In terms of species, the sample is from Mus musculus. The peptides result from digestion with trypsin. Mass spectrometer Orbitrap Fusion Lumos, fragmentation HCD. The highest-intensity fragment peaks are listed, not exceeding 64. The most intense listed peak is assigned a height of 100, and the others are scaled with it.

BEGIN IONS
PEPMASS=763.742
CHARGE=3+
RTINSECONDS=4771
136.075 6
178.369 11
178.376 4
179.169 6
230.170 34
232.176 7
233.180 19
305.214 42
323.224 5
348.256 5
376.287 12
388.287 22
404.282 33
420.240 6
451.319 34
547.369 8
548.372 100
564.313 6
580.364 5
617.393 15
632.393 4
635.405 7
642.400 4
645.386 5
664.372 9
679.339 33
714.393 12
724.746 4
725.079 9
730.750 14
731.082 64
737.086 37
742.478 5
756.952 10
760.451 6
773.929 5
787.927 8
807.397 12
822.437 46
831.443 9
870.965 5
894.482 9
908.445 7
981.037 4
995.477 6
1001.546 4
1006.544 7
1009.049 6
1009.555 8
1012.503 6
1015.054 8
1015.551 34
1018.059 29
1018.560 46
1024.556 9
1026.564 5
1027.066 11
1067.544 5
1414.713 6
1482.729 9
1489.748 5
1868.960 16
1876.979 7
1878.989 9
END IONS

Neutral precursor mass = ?
The value is 2288.204 Da, the product of (m/z − 1.00728) and 3.

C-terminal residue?
Lysine, K.

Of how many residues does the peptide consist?
The peptide is 11 residues long.

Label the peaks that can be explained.
451.32 y1 +K[TMTpro], 548.37 y2 +P, 404.28 b1 +[TMTpro]-V, 564.31 b2 +C[Carbamidomethyl], 679.34 b3 +D, 807.40 b4 +Q, 908.45 b5 +T, 995.48 b6 +S, 714.39 b7^2+ +K[TMTpro], 787.93 b8^2+ +F, 617.39 y3-98, 642.40 y6-98^2+, 756.95 y8-98^2+, 894.48 y10-98^2+, 822.44 b9-98^2+, 870.97 b10-98^2+, 376.29 a1, 731.08 precursor-98^3+, 305.21 tag ion

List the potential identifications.
* [TMTpro]-VC[Carbamidomethyl]DQTSK[TMTpro]FS[Phospho]PK[TMTpro]	0.99